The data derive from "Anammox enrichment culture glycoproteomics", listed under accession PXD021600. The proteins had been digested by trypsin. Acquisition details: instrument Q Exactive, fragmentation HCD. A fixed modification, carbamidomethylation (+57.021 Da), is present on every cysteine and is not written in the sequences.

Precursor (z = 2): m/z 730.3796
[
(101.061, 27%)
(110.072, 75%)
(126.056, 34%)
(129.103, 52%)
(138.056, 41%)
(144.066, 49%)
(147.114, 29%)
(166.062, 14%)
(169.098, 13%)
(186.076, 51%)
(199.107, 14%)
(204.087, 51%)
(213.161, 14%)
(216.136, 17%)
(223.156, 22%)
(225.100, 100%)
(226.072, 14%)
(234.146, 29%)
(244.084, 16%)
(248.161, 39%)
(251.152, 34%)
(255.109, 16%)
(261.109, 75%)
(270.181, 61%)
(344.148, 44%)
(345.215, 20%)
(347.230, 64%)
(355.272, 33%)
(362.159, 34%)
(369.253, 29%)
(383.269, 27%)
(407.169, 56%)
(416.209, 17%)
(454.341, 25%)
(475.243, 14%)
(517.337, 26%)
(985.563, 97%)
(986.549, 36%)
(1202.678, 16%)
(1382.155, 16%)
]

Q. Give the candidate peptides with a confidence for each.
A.
1) SHHLWVDHTLSK 99%

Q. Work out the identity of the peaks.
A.
| m/z | ion |
|---|---|
| 147.114 | y1 +K |
| 234.146 | y2 +S |
| 347.230 | y3 +L |
| 225.100 | b2 +SH |
| 362.159 | b3 +H |
| 475.243 | b4 +L |
| 129.103 | y1-H2O |
| 216.136 | y2-H2O |
| 344.148 | b3-H2O |
| 110.072 | imm H |

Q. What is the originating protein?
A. Strongly similar to cd1 nitrite reductase NirS (nirS, Q1Q4F5, Kuenenia stuttgartiensis), residues 520 to 531.

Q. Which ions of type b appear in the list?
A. b2, b3 and b4.

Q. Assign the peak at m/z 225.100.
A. The annotation at m/z 225.100 is b2, which stands for the first 2 residues (SH), charge 1+.

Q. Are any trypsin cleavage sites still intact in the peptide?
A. No missed sites.